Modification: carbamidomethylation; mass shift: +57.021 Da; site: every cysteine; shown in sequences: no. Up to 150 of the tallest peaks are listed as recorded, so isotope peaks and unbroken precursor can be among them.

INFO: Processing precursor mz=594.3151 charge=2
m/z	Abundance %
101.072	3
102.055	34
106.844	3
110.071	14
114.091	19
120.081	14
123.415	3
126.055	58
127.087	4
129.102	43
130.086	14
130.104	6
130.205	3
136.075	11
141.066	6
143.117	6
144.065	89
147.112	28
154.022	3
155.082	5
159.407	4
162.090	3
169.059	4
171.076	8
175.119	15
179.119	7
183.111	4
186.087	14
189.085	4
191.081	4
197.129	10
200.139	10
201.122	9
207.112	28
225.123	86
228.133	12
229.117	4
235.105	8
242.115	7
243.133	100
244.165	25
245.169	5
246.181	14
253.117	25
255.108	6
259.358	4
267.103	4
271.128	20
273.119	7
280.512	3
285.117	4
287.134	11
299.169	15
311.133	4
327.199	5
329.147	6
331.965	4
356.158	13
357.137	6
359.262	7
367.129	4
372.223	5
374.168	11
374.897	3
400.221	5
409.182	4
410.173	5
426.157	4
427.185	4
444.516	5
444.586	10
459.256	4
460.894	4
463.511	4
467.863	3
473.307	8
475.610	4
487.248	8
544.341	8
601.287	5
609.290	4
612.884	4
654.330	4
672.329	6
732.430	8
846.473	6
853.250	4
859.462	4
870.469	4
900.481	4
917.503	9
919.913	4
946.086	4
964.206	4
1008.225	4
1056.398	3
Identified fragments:
m/z 102.055: E immonium
m/z 129.102: y(1)-18
m/z 130.086: y(1)-17
m/z 130.104: y(1)-18 M+1
m/z 144.065: a(1)
m/z 147.112: y(1)
m/z 243.133: a(2)
m/z 246.181: y(2)
m/z 253.117: b(2)-18
m/z 255.108: internal ANS-18
m/z 271.128: b(2)
m/z 273.119: internal ANS
m/z 287.134: internal TAN
m/z 299.169: internal ANL
m/z 327.199: internal NLV
m/z 359.262: y(3)
m/z 374.168: internal ANST
m/z 400.221: internal TANL
m/z 459.256: y(9)^2
m/z 473.307: y(4)
m/z 544.341: y(5)
m/z 732.430: y(7)
m/z 846.473: y(8)
m/z 900.481: y(9)-17
m/z 917.503: y(9)
Proposed sequence: (ac)-EVANSTANLVK (firm, 99%)
Calculated monoisotopic mass: 1186.6194 Da
Neutral mass: 1186.616 Da
Residues the ladder does not order: E1-V2, S5-T6

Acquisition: Sample: Homo sapiens. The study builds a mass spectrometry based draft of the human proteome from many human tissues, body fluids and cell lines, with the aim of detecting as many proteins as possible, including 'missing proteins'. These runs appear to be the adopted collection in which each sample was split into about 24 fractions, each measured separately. The protease used was trypsin. Spectra were acquired by HCD fragmentation.